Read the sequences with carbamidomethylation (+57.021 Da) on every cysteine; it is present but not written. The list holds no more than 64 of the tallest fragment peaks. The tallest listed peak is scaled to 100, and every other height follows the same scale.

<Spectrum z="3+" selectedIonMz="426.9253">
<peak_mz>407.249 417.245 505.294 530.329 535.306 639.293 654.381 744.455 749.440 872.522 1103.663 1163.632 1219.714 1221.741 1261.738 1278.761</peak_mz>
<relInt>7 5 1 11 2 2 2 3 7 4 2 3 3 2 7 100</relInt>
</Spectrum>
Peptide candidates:
* RLHQK[hydroxyisobutyryl]LLER, 0.90
Modified residues: hydroxyisobutyrylation on K5; Elemental formula: C56H99N19O15; Calculated mass: 1277.7568 Da; Error: -2.1 ppm; Intensity explained: 87%; Backbone bonds with an ion: 5 of 8; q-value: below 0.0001
Explained peaks: 417.245: y3, 530.329: y4, 744.455: y5, 872.522: y6, 505.294: y7(2+), 407.249: b3, 535.306: b4, 749.440: b5, 1278.761: parent

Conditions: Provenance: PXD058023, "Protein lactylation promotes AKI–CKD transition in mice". Species: Mus musculus. Sample conditions: material: kidney. For digestion, trypsin was used. Which instrument? timsTOF Pro. Fragments with a clear isotope pattern were recalculated as singly charged ions.